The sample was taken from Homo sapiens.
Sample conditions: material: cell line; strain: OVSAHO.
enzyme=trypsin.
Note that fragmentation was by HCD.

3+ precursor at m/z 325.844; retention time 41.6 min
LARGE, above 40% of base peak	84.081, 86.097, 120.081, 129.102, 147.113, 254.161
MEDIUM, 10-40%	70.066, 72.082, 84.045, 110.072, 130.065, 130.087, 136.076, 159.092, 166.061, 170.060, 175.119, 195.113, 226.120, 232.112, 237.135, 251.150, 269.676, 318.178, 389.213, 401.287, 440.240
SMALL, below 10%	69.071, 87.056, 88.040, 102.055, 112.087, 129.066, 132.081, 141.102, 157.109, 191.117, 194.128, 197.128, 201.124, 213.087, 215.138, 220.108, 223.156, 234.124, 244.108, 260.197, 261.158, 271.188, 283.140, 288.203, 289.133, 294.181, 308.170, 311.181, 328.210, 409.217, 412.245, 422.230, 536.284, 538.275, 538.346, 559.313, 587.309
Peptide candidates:
1. RPWFAGNK (confidence 0.99)
Chemical formula: C46H66N14O10; Explained intensity: 53%; Backbone bonds with an ion: 6 of 7; Protein's organism: Homo sapiens; Residues the ladder does not order: R1-P2
Matched peaks: 120.081 (immonium F), 84.081 (immonium K-NH3), 129.102 (y1-H2O), 254.161 (b2), 147.113 (y1), 130.087 (y1-NH3), 389.213 (y4), 70.066 (immonium P), 237.135 (b2-NH3), 159.092 (immonium W), 195.113 (y4(2+)), 318.178 (y3), 440.240 (b3), 112.087 (immonium R-NH3), 536.284 (y5), 261.158 (y2), 559.313 (a4), 422.230 (b3-H2O), 87.056 (immonium N), 587.309 (b4), 412.245 (a3)